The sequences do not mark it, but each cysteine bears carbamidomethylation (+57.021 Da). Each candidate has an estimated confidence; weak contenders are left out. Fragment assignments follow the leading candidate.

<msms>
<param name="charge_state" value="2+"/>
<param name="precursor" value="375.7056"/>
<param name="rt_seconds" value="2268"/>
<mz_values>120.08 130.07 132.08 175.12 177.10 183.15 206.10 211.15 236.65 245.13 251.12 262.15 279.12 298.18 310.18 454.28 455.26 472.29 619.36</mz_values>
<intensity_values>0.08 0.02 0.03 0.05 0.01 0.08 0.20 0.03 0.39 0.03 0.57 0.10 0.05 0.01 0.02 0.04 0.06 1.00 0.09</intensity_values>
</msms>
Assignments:
imm F: 120.08
y(1)+: 175.12
int(PI-CO): 183.15
int(PI): 211.15
y(4)++: 236.65
y(2)-NH3+: 245.13
a(2)+: 251.12
y(2)+: 262.15
b(2)+: 279.12
int(PIS): 298.18
y(5)++: 310.18
y(4)-H2O+: 454.28
y(4)-NH3+: 455.26
y(4)+: 472.29
y(5)+: 619.36
Best hit: MFPISR
ID confidence: high
Precursor error: +9.6 ppm
Protein: Multifunctional methyltransferase subunit TRM112-like protein (TRMT112, Q9UI30)
Taxon: Homo sapiens

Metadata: The sample was obtained from Homo sapiens. Digested with trypsin. Fragmentation by HCD.